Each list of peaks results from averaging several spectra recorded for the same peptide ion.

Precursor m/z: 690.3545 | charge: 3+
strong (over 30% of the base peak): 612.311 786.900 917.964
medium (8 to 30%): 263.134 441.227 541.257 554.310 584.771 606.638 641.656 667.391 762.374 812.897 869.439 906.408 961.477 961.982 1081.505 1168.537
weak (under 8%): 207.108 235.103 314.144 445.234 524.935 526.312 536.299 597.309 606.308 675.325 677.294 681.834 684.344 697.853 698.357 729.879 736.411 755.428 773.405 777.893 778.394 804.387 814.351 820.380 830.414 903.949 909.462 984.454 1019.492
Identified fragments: a2 207.108, b2 235.103, y2 263.134, b3-H2O 314.144, int PLTE 441.227, b4 445.234, y9++ 541.257, int PLTEL 554.310, y10++ 584.771, y16+++ 612.311, int PLTELL 667.391, b6 675.325, y5 677.294, precursor-H2O+++ 684.344, y12++ 697.853, y12++ M+1 698.357, y13++ 762.374, y14-NH3++ 804.387, y14++ 812.897, y6 814.351, y15++ 869.439, b16++ 903.949, y16++ 917.964, y17++ 961.477, y17++ M+1 961.982, y8 984.454, y9 1081.505, y10 1168.537
Suggested sequence: FSPLTELLSPGLHHYNPF (confidence 0.99)
Calculated monoisotopic mass: 2068.0418 Da; Residues the ladder does not order: G11-L12, H14-N16, P17-F18

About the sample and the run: Species sampled: Zea mays. Fragmentation | CID.